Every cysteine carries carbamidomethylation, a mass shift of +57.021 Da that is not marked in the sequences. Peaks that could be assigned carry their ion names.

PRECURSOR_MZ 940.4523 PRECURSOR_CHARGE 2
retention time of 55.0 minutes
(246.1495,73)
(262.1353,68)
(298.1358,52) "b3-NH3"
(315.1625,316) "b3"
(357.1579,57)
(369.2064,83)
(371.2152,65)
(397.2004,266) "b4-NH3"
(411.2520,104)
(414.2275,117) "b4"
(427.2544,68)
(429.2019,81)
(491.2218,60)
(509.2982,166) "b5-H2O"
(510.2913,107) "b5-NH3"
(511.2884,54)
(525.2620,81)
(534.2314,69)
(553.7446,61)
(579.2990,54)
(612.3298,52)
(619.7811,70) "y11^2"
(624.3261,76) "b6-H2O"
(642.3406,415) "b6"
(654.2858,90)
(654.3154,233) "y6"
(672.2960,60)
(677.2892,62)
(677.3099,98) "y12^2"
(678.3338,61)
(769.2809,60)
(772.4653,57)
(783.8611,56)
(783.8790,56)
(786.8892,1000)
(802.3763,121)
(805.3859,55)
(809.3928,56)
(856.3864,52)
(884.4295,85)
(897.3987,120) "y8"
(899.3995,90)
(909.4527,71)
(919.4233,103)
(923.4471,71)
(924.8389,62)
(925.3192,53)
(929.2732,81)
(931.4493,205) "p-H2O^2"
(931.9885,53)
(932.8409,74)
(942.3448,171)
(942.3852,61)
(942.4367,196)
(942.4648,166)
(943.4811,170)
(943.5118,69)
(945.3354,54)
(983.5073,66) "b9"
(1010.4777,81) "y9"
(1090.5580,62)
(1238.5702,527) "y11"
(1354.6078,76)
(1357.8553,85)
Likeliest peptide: QSVVLDPMLQDGTFSSR
Confidence: 90%
Chemical formula: C80H130N22O28S
Mass error: -13.0 ppm
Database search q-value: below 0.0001
Measured neutral mass: 1878.890 Da

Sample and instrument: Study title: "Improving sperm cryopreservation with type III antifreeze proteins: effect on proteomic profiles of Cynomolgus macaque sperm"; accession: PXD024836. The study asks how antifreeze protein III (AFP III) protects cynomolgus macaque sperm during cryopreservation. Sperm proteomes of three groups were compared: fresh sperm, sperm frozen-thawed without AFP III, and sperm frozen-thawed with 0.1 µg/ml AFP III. Recorded for this sample: organism: Macaca fascicularis; material: sperm. Enzyme used for proteolysis: trypsin. Instrument: timsTOF Pro.